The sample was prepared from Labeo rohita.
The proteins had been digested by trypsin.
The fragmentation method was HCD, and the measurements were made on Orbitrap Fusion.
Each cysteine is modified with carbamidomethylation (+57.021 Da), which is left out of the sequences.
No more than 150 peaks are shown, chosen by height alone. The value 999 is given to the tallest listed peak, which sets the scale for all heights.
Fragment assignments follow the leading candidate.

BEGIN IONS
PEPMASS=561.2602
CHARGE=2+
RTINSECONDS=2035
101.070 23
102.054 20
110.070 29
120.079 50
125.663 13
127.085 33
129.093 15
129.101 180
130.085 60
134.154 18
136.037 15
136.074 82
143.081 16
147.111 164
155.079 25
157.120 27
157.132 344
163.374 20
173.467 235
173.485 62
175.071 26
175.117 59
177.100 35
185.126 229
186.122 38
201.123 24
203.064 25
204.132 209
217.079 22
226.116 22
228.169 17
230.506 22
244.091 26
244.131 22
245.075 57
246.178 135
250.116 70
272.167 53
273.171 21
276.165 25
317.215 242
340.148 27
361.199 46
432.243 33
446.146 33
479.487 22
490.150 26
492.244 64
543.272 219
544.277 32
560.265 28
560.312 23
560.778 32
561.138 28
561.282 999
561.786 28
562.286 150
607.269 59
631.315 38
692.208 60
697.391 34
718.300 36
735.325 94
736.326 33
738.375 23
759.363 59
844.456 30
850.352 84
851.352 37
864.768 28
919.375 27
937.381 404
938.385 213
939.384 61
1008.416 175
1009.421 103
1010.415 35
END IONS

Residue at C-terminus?
Lysine, written K.

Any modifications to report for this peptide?
Nope.

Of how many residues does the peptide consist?
Number of residues: 10.

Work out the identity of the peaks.
y1 +K = 147.11; y2 +V = 246.18; y3 +D = 361.20; y4 +M = 492.24; y5 +D = 607.27; y6 +Q = 735.33; y7 +D = 850.35; y8 +S = 937.38; y9 +A = 1008.42; b2 +LA = 185.13; y1-H2O = 129.10; y1-NH3 = 130.09; y2-H2O = 228.17; y6-NH3 = 718.30; y8-H2O = 919.38; a2 = 157.13; int. SD-CO = 175.07; int. SD = 203.06; int. DQ = 244.09; int. SDQD = 446.15; Imm-Q = 101.07; y6 isotope = 736.33; y7 isotope = 851.35; y8 isotope = 938.39; y8 2nd isotope = 939.38; y9 isotope = 1009.42

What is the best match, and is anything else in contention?
LASDQDMDVK - 99%

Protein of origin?
Serine threonine-phosphatase 2A 65 kDa regulatory subunit A beta isoform (ROHU_026833, A0A498MCL6), residues 1136 to 1145 (not unique: other genes encoding it, 1).

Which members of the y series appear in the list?
y1, y2, y3, y4, y5, y6, y7, y8 and y9.